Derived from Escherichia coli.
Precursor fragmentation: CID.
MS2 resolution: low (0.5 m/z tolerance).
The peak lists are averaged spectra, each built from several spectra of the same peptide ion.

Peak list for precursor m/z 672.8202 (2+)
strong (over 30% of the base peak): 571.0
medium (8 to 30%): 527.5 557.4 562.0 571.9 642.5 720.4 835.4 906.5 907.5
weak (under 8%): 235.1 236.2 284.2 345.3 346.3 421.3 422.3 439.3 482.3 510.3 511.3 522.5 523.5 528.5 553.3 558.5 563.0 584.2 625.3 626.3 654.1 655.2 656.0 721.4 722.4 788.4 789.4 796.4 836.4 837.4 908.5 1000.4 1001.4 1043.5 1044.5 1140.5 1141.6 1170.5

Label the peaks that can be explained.
345.3 y3 | 557.4 y5 | 720.4 y6 | 835.4 y7 | 906.5 y8 | 522.5 y9++ | 571.0 y10++ | 439.3 b4 | 510.3 b5 | 625.3 b6 | 788.4 b7 | 1000.4 b9 | 562.0 y10-H2O++ | 421.3 b4-H2O | 527.5 b10-H2O++ | 422.3 b4-H2O M+1 | 511.3 b5 M+1 | 558.5 y5 M+1 | 626.3 b6 M+1 | 721.4 y6 M+1 | 789.4 b7 M+1 | 836.4 y7 M+1 | 907.5 y8 M+1 | 1001.4 b9 M+1

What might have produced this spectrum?
GFPHADYPDAVR
Confidence: almost certain
Alternative assignments: none

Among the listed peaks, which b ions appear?
b4, b5, b6, b7 and b9.

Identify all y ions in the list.
y3, y5, y6, y7, y8, y9 and y10.